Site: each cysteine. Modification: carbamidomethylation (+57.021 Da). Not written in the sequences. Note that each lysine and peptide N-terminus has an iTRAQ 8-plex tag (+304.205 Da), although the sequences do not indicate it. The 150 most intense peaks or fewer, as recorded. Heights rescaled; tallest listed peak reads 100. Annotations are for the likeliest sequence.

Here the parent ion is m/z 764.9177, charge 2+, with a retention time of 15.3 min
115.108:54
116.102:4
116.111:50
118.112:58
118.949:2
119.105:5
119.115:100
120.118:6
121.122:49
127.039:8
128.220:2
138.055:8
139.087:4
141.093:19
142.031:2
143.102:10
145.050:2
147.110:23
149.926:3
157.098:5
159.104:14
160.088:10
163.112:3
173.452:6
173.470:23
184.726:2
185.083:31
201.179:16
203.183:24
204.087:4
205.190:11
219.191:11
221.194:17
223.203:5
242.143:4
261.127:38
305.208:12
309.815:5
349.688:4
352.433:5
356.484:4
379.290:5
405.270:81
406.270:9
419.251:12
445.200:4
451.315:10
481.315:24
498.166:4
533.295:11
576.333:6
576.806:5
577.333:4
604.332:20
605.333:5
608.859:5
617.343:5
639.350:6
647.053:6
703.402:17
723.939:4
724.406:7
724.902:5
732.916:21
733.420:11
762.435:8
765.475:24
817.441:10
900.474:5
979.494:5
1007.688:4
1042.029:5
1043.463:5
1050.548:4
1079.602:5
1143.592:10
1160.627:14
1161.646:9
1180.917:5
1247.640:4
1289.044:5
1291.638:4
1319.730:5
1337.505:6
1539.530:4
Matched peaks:
451.315 → y1
419.251 → b1
533.295 → b2
604.332 → b3
703.402 → b4
817.441 → b5
762.435 → y4-64
900.474 → b6-64
576.333 → a3
732.916 → p-64(2+)
305.208 → whole tag
115.108 → reporter ion
116.102 → reporter ion
116.111 → reporter ion
118.112 → reporter ion
119.105 → reporter ion
119.115 → reporter ion
120.118 → reporter ion
121.122 → reporter ion
577.333 → a3 M+1
605.333 → b3 M+1
733.420 → p-64(2+) M+1
Sequences that fit:
#1 NNAVNM(+15.99)NK, probability 90%
Mods: oxidation on M6
Bond coverage: 6 of 7
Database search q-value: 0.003
Residues the ladder does not order: M6-N7

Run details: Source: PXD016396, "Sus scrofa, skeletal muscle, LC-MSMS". The biological material was derived from Sus scrofa domesticus. Experimental condition: run type: fraction series; strain: Duroc x Landrace x Large White crossbred; material: longissimus dorsi skeletal muscle; multiplexed diets: control (1.31% lysine), lysine deficiency (0.83% lysine), lysine rescue, pooled reference; fraction: 10. The digest was prepared with trypsin. Acquisition: HCD on Orbitrap Fusion.